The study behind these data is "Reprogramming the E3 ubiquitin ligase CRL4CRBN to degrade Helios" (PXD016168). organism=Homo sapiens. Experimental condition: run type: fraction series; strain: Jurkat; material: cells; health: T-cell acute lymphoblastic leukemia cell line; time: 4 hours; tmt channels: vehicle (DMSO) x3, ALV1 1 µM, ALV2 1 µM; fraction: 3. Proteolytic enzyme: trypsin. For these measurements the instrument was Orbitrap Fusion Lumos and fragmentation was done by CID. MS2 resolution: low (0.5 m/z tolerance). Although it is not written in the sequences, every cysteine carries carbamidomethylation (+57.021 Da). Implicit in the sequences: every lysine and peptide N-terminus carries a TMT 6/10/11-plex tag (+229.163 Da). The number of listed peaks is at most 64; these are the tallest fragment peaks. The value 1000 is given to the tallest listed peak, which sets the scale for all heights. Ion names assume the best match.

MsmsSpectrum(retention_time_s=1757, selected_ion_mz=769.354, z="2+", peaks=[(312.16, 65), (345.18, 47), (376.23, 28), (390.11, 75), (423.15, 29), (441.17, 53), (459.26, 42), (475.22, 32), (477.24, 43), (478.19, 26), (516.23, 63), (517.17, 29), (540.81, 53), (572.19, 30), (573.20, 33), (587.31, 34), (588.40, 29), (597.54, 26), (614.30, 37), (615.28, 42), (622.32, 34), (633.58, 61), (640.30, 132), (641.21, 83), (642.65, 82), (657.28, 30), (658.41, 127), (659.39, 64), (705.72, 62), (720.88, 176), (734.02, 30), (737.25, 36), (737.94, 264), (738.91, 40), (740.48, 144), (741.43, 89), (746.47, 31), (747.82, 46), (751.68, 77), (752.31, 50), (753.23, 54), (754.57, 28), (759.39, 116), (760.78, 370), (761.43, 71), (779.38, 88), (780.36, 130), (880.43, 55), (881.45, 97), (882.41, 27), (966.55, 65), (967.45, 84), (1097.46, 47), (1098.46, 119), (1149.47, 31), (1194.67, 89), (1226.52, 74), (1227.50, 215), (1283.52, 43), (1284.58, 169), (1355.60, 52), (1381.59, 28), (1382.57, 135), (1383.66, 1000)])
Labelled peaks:
y3 +GVH 312.16
y4 +E 441.17
y5 +M 572.19
b1 +C 390.11
b2 +S 477.24
b3 +Y 640.30
b6 +QPT 966.55
b7 +M 1097.46
b8 +E 1226.52
b9 +G 1283.52
b10 +V 1382.57
y4-H2O 423.15
y7-H2O 752.31
y8-H2O 880.43
y8-NH3 881.45
b2-H2O 459.26
b3-H2O 622.32
a4 740.48
y8-NH3 isotope 882.41
Best hit: CSYQPTMEGVH
Posterior probability: 0.99
Modifications: only the fixed ones
Backbone bonds with an ion: 8 of 10
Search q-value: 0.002
Protein match: Filamin-A (FLNA, P21333)
Species: Homo sapiens